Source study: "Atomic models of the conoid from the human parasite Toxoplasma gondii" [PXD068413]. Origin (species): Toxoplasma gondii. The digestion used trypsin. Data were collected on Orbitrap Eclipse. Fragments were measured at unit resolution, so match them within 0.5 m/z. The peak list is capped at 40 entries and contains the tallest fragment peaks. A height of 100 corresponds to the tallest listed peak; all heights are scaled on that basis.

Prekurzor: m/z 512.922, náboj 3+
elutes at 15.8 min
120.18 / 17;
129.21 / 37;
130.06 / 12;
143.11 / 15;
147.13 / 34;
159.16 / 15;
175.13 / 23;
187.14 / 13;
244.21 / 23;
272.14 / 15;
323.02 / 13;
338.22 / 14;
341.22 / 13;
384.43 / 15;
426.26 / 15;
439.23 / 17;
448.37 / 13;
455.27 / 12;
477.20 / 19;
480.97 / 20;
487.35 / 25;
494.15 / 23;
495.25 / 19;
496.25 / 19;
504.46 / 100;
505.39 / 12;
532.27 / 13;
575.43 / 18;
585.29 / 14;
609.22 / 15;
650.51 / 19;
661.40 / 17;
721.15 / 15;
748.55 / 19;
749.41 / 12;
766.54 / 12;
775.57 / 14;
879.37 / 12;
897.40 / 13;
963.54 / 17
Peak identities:
y_1 147.13
y_5 487.35
y_5++ 244.21
y_8 748.55
y_12++ 532.27
b_2 143.11
y_1-H2O 129.21
y_7 or b_8 661.40
y_11 or b_12 963.54
Peptide: AASSSAVSGASSSPGSVK, 0.90
Modifications: none | Bonds covered: 5 of 17 | From protein: 2-oxoglutarate/malate translocase OMT (OMT, A0A125YNC4) | Position in protein: 2-19 | Species: Toxoplasma gondii | Residues whose order the peaks leave open: S3-A6, V7-A10, P14-V17